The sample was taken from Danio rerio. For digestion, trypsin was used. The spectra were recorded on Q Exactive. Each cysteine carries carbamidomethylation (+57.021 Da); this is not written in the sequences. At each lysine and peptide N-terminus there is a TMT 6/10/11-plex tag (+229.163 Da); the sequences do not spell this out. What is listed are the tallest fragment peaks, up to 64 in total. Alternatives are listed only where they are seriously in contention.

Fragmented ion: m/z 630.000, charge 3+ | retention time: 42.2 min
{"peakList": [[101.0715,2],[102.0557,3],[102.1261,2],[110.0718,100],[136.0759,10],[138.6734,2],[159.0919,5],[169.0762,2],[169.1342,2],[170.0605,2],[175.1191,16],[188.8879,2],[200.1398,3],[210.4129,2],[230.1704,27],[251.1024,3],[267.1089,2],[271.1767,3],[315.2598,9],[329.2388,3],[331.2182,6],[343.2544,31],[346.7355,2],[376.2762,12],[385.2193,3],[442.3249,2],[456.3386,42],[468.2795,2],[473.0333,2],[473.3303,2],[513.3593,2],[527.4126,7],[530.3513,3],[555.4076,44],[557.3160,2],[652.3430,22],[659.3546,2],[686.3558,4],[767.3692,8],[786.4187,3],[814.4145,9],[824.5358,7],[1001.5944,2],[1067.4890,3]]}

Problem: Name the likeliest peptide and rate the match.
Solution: IIVHENWDSYNIR (0.99)

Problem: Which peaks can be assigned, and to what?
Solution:
102.0557	Imm-E
110.0718	Imm-H
136.0759	Imm-Y
159.0919	Imm-W
175.1191	y1
230.1704	tag ion
251.1024	int SY
267.1089	int HE
271.1767	y2-NH3
315.2598	a1
343.2544	b1
346.7355	b4 2+
385.2193	y3-NH3
456.3386	b2
468.2795	b6 2+
527.4126	a3
555.4076	b3
652.3430	y5
767.3692	y6
1067.4890	y8

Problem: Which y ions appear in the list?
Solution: y1, y5, y6 and y8.

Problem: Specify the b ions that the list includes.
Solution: b1, b2, b3, b4 and b6.

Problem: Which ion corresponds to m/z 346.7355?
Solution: Ion: b4 2+. m/z: 346.7355. Corresponds to the first 4 residues (IIVH), charge 2+.

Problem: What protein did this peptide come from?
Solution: pancreatic elastase II (ela2, F1Q5I4), residues 104 to 116.